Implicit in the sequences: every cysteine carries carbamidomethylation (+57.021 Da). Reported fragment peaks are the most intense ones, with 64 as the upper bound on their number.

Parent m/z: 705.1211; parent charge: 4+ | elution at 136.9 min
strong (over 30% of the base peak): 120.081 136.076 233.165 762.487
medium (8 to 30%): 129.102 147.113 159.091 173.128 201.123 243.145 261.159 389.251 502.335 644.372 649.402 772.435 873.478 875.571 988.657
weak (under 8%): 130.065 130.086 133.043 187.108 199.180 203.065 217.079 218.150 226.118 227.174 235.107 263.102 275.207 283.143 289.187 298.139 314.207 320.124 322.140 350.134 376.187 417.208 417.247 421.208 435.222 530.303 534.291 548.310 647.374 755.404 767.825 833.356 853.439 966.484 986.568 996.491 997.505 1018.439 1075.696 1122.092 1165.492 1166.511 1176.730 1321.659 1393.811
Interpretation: LFDSICNNKWFTDTSIILFLNKK
P(correct): 0.99
Mods: only the fixed ones | Molecular formula: C131H201N31O36S | Mass error: -0.6 ppm | Bonds covered: 12 of 22 | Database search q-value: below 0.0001 | Observed mass: 2816.455 Da
Fragment assignments: {"imm. F": 120.081, "a2": 233.165, "y6": 762.487, "y7": 875.571, "y5": 649.402, "b2": 261.159, "y1-H2O": 129.102, "imm. W": 159.091, "internal-SI-CO": 173.128, "y1": 147.113, "y3": 389.251, "internal-SI": 201.123, "y4": 502.335, "y8": 988.657, "internal-NK": 243.145, "y9": 1075.696, "internal-II-CO": 199.180, "internal-FD-CO": 235.107, "internal-II": 227.174, "internal-FD": 263.102, "imm. C(cam)": 133.043, "internal-FDS": 350.134, "b3": 376.187, "internal-SII": 314.207, "y1-NH3": 130.086, "y10": 1176.730, "internal-DS": 203.065, "y2": 275.207, "b7-NH3": 833.356}
Looks chimeric with: VSYALLFGDYLTQNIQAAK (3+, m/z 705.71): b2 187.108, y2 218.150, y3 289.187, y4 417.247, b4 421.208, b5 534.291, y6 644.372, b6 647.374, y7 772.435, y8 873.478, y9 986.568

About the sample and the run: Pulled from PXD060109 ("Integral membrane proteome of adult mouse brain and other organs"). Sample source (organism): Mus musculus. Conditions of this sample: genotype: wild type; material: lung; extract: integral membrane fraction (carbonate-extracted); time: adult. Digestion enzyme: trypsin.